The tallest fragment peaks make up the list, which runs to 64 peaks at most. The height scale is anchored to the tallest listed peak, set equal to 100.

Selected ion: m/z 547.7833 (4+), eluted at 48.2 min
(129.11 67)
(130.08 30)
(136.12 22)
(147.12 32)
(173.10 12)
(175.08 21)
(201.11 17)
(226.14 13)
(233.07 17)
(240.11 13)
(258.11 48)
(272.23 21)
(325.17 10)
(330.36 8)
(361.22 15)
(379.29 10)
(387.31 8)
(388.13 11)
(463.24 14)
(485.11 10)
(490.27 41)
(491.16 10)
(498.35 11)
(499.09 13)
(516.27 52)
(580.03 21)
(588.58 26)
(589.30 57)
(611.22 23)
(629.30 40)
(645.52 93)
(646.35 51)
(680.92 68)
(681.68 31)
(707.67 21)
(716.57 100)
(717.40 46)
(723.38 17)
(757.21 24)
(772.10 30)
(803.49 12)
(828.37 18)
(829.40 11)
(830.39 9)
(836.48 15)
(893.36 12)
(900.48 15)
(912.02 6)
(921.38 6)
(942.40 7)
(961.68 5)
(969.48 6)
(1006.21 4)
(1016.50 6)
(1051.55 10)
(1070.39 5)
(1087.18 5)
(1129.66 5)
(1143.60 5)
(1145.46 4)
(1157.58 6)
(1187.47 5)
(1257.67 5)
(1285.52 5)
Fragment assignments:
147.12,y1
463.24,y4
361.22,y6^2
589.30,y10^2
645.52,y11^2
680.92,y12^2
716.57,y13^2
258.11,b2
516.27,b4
629.30,b5
757.21,b6
379.29,b6^2
828.37,b7
490.27,b13^3
129.11,y1-H2O
240.11,b2-H2O
499.09,b4-NH3
611.22,b5-H2O or b11-H2O^2
829.40,b7 iso1
Proposed peptide: KEEELQAALARVEEESTQK
Certainty: almost certain
Chemical formula: C91H154N26O36
Calculated mass: 2187.1019 Da
Precursor mass error: +1.0 ppm
Bond coverage: 10 of 18
From protein: Myosin-9 (myh9.S, A0A1L8GGP5)
Organism: Xenopus laevis
Measured neutral mass: 2187.104 Da

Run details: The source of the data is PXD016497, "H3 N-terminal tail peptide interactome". The biological material was derived from Xenopus laevis. Proteins were subjected to digestion with trypsin. Mass spectrometer Orbitrap Fusion, fragmentation HCD. Fragment masses are of low resolution, good to about 0.5 m/z.